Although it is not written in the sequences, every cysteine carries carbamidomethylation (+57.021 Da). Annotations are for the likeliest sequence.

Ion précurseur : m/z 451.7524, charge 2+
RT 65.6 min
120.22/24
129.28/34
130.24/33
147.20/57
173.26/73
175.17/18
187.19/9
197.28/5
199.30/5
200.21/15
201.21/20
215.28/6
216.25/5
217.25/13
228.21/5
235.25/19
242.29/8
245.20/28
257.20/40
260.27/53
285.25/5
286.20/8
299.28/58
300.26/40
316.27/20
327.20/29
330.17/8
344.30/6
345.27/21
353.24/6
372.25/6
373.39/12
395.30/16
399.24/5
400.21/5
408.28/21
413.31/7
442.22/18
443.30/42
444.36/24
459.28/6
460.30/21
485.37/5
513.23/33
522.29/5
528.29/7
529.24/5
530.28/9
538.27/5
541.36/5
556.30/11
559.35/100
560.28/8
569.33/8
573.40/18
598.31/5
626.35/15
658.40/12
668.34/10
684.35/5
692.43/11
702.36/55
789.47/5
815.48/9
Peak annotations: 147.20 y1 +K | 260.27 y2 +I | 373.39 y3 +I | 444.36 y4 +A | 559.35 y5 +D | 658.40 y6 +V | 245.20 b2 +N[Ammonia-loss]F | 344.30 b3 +V | 459.28 b4 +D | 530.28 b5 +A | 242.29 y2-H2O | 541.36 y5-H2O | 228.21 b2-NH3 | 327.20 b3-NH3 | 442.22 b4-NH3 | 513.23 b5-NH3 | 626.35 b6-NH3 | 217.25 a2 | 316.27 a3 | 120.22 imm F | 560.28 y5 isotope
Ranked matches:
- N[Ammonia-loss]FVDAIIK - likely, 75%
- something unlisted - long shot, 25%
Precursor neutral mass: 901.490 Da

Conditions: Sample details: organism: Salmonella enterica serovar Typhimurium; material: cells; medium: M9CA medium with glucose. The peptides result from digestion with trypsin. Run on Orbitrap Fusion Lumos. Fragment tolerance: 0.5 m/z.